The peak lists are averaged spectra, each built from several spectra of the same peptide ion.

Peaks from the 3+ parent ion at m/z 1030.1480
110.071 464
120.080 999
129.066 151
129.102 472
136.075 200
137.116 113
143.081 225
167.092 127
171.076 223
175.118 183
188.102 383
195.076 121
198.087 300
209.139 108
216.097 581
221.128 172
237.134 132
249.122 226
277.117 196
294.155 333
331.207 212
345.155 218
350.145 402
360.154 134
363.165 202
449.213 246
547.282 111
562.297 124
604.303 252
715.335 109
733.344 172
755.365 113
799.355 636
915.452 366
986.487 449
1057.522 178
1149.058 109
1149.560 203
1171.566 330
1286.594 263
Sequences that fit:
1. NTFETTPDYVLSAYK[Label:13C(6)15N(2)]DNAAVM[Oxidation]EGSEVGR (0.90)
Formula: C126[13C]6H202N32[15N]2O49S | Matched intensity: 52% | Order not fixed by the main ion series: N1-T2, E4-M21, S24-E25, V26-G27
Assignments:
| m/z | ion |
|---|---|
| 120.080 | imm(F) |
| 136.075 | imm(Y) |
| 175.118 | y(1) |
| 188.102 | a(2) |
| 198.087 | b(2)-H2O |
| 216.097 | b(2) |
| 331.207 | y(3) |
| 345.155 | b(3)-H2O |
| 363.165 | b(3) |
| 547.282 | y(5) |
| 604.303 | y(6) |
| 715.335 | y(7)-H2O |
| 733.344 | y(7) |
| 915.452 | y(9)-CH4SO |
| 986.487 | y(10)-CH4SO |
| 1057.522 | y(11)-CH4SO |
| 1171.566 | y(12)-CH4SO |
| 1286.594 | y(13)-CH4SO |

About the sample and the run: Sample origin: Escherichia coli. Acquired with HCD fragmentation.